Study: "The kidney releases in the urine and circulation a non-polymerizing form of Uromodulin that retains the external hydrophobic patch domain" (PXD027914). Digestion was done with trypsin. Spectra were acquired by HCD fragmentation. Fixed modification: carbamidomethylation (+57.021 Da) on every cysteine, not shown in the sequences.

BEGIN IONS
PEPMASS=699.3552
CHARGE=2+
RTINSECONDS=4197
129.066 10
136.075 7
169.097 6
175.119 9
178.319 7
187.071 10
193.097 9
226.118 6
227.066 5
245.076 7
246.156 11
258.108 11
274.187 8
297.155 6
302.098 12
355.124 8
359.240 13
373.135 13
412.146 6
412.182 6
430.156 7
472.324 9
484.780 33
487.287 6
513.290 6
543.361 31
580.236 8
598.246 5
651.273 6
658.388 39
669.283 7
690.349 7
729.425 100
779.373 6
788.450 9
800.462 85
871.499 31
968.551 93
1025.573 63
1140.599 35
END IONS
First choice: AGEDGPAAADALLAR - high, 99%
PTMs: none | Molecular formula: C58H96N18O22 | Calculated monoisotopic mass: 1396.6947 Da | Share of listed intensity explained: 92% | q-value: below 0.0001 | Measured neutral mass: 1396.696 Da
Ions assigned: b(2) (129.07) | internal-PA (169.10) | y(1) (175.12) | internal-GE (187.07) | internal-GPA (226.12) | internal-ED-H2O (227.07) | internal-ED (245.08) | y(2) (246.16) | b(3) (258.11) | internal-GPAA (297.16) | internal-GED (302.10) | b(4)-H2O (355.12) | y(3) (359.24) | b(4) (373.14) | b(5)-H2O (412.15) | b(5) (430.16) | y(4) (472.32) | y(10)(2+) (484.78) | y(11)(2+) (513.29) | y(5) (543.36) | b(7)-H2O (580.24) | b(7) (598.25) | b(8)-H2O (651.27) | y(6) (658.39) | b(8) (669.28) | prec-H2O(2+) (690.35) | y(7) (729.43) | y(8) (800.46) | y(9) (871.50) | y(10) (968.55) | y(11) (1025.57) | y(12) (1140.60)